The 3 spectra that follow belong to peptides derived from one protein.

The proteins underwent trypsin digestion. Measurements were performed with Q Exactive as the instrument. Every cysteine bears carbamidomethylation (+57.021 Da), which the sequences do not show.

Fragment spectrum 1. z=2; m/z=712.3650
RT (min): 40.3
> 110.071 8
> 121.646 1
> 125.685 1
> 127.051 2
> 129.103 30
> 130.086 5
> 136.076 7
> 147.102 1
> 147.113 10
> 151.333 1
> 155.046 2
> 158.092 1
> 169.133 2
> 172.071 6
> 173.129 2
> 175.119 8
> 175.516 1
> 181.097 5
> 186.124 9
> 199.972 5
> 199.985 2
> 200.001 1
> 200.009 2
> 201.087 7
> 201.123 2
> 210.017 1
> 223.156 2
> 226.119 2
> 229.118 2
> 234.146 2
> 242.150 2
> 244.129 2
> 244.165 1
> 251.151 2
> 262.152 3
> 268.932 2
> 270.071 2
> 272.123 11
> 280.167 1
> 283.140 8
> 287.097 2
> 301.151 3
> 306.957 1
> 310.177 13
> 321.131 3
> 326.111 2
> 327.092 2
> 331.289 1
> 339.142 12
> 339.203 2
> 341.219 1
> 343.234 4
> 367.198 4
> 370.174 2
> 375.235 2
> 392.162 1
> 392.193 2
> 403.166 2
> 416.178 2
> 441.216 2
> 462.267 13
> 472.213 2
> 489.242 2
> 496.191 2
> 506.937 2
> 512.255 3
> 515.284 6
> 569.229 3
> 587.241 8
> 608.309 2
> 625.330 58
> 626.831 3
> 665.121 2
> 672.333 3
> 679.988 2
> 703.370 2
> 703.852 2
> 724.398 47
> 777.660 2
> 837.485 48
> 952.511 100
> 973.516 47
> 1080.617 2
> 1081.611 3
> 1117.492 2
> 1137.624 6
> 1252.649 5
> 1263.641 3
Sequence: GNDGKDLVYSLSR
Conf.: 99%
Ion assignments: 136.08 is immonium Y; 155.05 is b2-NH3; 158.09 is y1-NH3; 172.07 is b2; 173.13 is int(SL-CO); 175.12 is y1; 186.12 is int(GK); 201.12 is int(SL); 229.12 is int(DL); 244.13 is int(KD); 262.15 is y2; 270.07 is b3-NH3; 287.10 is b3; 301.15 is int(DGK); 326.11 is b4-H2O; 327.09 is b4-NH3; 375.24 is y3; 416.18 is int(DGKD); 462.27 is y4; 472.21 is b5; 569.23 is b6-H2O; 587.24 is b6; 608.31 is y5-NH3; 625.33 is y5; 626.83 is y11^2; 703.85 is precursor-NH3^2; 724.40 is y6; 837.49 is y7; 952.51 is y8; 1080.62 is y9; 1137.62 is y10; 1252.65 is y11

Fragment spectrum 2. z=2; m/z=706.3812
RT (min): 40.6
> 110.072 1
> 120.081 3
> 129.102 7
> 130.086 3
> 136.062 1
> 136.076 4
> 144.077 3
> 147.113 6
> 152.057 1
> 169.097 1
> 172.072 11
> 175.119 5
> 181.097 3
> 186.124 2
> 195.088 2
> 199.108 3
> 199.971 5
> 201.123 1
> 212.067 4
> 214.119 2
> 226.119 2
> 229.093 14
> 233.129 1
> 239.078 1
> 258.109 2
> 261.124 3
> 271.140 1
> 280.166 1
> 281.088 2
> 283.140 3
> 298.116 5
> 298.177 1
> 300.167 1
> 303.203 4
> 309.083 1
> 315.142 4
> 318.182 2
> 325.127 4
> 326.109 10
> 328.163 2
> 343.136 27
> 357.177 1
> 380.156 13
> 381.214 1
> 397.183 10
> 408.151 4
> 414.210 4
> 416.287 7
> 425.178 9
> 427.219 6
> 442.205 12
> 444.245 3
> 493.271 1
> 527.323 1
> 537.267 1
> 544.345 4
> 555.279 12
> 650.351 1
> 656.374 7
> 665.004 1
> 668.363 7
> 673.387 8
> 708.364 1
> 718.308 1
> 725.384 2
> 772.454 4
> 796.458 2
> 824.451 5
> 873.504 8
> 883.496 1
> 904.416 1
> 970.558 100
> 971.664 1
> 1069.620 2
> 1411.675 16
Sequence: NGGNVPTVEQIGVK
Conf.: 99%
Ion assignments: 129.10 is y1-H2O; 130.09 is y1-NH3; 144.08 is a2; 147.11 is y1; 172.07 is b2; 181.10 is int(PT-H2O); 186.12 is int(NV-CO); 199.11 is int(PT); 201.12 is int(TV); 212.07 is b3-NH3; 214.12 is int(NV); 229.09 is b3; 258.11 is int(EQ); 271.14 is int(GNV); 280.17 is int(VPT-H2O); 298.18 is int(VPT); 303.20 is y3; 315.14 is a4; 325.13 is b4-H2O; 326.11 is b4-NH3; 328.16 is int(GGNV); 343.14 is b4; 357.18 is int(VEQ); 414.21 is a5; 416.29 is y4; 425.18 is b5-NH3; 427.22 is int(PTVE); 442.21 is b5; 527.32 is y5-NH3; 544.35 is y5; 555.28 is int(PTVEQ); 668.36 is int(PTVEQI); 673.39 is y6; 772.45 is y7; 873.50 is y8; 970.56 is y9; 1069.62 is y10

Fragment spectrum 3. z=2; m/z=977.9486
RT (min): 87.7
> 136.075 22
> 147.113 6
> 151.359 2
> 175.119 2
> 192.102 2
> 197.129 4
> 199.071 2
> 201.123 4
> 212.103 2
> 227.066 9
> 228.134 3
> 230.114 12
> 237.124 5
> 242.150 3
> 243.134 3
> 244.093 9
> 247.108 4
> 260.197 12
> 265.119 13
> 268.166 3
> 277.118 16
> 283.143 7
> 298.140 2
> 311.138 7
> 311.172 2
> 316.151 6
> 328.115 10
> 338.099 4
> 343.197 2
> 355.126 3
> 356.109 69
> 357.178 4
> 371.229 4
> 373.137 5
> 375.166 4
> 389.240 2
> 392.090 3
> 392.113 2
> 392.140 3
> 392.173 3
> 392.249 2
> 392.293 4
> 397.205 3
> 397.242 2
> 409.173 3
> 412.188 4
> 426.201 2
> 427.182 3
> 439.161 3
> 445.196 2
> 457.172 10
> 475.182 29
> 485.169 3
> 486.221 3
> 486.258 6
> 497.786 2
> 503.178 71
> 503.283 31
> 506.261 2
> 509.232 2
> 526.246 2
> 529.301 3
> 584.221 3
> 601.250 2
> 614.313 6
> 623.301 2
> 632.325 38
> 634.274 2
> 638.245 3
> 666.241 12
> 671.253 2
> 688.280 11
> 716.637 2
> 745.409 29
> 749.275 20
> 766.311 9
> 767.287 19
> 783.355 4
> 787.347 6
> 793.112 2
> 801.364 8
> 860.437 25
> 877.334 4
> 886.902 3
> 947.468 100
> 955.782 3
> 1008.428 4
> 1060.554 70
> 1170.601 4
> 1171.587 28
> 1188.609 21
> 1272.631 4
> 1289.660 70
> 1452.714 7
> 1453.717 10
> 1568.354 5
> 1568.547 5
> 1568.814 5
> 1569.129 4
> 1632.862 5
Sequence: [Gln->pyro-Glu]-QDEFYTQLSDIENELK
Conf.: 99%
Ion assignments: 136.08 is immonium Y; 147.11 is y1; 199.07 is a2; 201.12 is int(LS); 212.10 is int(TQ-H2O); 227.07 is b2; 230.11 is int(TQ); 237.12 is int(YT-CO); 242.15 is int(QL); 243.13 is int(IE); 244.09 is int(EN); 247.11 is int(YT-H2O); 260.20 is y2; 265.12 is int(YT); 277.12 is int(EF); 283.14 is int(FY-CO); 298.14 is int(LSD-H2O); 311.14 is int(FY); 316.15 is int(LSD); 328.12 is a3; 338.10 is b3-H2O; 343.20 is int(TQL); 355.13 is int(ENE-H2O); 356.11 is b3; 357.18 is int(IEN); 371.23 is y3-H2O; 373.14 is int(ENE); 389.24 is y3; 412.19 is int(FYT); 445.20 is int(SDIE); 475.18 is a4; 485.17 is b4-H2O; 486.22 is int(IENE); 486.26 is y4-NH3; 503.18 is b4; 503.28 is y4; 506.26 is int(YTQL); 614.31 is y5-H2O; 632.33 is y5; 638.25 is a5; 666.24 is b5; 745.41 is y6; 749.28 is b6-H2O; 767.29 is b6; 860.44 is y7; 877.33 is b7-H2O; 947.47 is y8; 1008.43 is b8; 1060.55 is y9; 1170.60 is y10-H2O; 1171.59 is y10-NH3; 1188.61 is y10; 1272.63 is y11-NH3; 1289.66 is y11; 1452.71 is y12; 1453.72 is y12 M+1

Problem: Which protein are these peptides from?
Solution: Restriction endonuclease subunit M (FUT82_14570, A0AAE6IVJ0, Treponema phagedenis).

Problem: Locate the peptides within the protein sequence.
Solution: QDEFYTQLSDIENELK (18-33), NGGNVPTVEQIGVK (103-116), GNDGKDLVYSLSR (300-312).

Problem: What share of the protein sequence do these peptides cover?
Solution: 11% coverage, from 43 of 392 residues.